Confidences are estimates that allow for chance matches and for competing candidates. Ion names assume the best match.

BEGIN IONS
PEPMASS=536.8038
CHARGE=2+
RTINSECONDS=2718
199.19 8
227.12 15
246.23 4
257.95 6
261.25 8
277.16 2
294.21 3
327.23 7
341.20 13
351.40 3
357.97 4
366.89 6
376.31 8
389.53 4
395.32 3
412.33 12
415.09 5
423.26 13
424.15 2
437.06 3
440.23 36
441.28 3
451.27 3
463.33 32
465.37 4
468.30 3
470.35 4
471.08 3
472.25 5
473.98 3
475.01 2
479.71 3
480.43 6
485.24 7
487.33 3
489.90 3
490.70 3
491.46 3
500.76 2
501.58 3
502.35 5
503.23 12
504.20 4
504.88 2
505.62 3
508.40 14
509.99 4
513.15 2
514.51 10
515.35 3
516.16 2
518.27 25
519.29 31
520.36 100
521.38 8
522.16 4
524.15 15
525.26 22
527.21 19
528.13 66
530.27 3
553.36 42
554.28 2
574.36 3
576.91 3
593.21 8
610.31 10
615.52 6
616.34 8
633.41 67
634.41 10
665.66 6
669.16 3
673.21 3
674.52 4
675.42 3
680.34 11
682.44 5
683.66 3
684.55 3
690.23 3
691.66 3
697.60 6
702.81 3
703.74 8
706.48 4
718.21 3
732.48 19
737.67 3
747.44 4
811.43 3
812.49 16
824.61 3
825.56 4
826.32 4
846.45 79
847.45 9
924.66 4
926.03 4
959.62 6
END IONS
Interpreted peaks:
261.25: y2
376.31: y3
463.33: y4
520.36: y5
633.41: y6
732.48: y7
846.45: y8
959.62: y9
227.12: b2
341.20: b3
440.23: b4
553.36: b5
610.31: b6
812.49: b8
503.23: y5-NH3
616.34: y6-NH3
423.26: b4-NH3
680.34: b7-NH3
199.19: a2
412.33: a4
528.13: precursor-H2O^2+
424.15: b4-NH3 iso1
441.28: b4 iso1
504.20: y5-NH3 iso1
521.38: y5 iso1
554.28: b5 iso1
634.41: y6 iso1
847.45: y8 iso1
Rank 1: ILNVLGSDNK
Reliability: very high
Chemical formula: C46H81N13O16
Mass error: +0.6 ppm
Backbone bonds with an ion: 8 of 9
Source protein: Class II fructose-1,6-bisphosphate aldolase (fda, A0A0P0FIY7)
Species: Bacteroides thetaiotaomicron
Neutral mass: 1071.593 Da
Order not shown by the fragments: N9-K10

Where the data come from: Organism: Bacteroides thetaiotaomicron. Sample conditions: strain: 3731. Proteolysis was carried out with trypsin. Fragmentation by CID; spectra measured on LTQ Orbitrap Classic. Fragment masses are of low resolution, good to about 0.5 m/z.